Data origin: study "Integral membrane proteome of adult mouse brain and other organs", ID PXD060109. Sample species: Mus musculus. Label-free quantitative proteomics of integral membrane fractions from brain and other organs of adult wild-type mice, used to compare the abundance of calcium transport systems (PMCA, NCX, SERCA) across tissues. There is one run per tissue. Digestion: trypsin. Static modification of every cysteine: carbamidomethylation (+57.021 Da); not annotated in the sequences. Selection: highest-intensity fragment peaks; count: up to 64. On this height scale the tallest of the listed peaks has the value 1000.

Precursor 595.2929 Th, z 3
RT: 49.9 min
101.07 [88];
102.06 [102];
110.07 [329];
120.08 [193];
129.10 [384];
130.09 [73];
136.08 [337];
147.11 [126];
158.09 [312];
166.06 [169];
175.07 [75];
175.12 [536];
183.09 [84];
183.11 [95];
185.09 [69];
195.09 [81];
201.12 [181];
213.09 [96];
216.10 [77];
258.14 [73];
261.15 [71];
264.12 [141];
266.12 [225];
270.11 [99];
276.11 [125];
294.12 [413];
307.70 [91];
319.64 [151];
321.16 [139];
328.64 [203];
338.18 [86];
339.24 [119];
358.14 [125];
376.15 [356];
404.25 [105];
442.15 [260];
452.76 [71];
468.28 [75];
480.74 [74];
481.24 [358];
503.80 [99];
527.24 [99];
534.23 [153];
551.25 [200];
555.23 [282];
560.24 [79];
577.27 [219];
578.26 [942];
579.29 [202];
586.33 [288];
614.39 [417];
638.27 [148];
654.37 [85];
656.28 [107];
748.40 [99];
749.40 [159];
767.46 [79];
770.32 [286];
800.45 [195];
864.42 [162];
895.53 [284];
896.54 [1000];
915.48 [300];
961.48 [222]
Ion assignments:
y1 +K	147.11
y3 +KE	404.25
y5 +PL	614.39
y5^2	307.70
y7 +GE	800.45
y8 +N[Deamidated]	915.48
b2 +HG	195.09
b4 +SC	442.15
b5 +I	555.23
b6 +T	656.28
b6^2	328.64
b7 +N	770.32
y1-H2O	129.10
y1-NH3	130.09
y2-H2O	258.14
b6-H2O	638.27
b6-H2O^2	319.64
a5	527.24
internal PLK	339.24
immonium E	102.06
immonium H	110.07
Candidate: HGSCITNVN[Deamidated]GEPLKEK - 0.99
Modified residues: deamidation on N9 | Molecular formula: C74H122N22O27S | Calculated mass: 1782.8570 Da | Intensity explained: 31% | Bonds covered: 10 of 15 | Residues the ladder does not order: H1-G2, S3-C4, G10-E11, P12-L13, K14-E15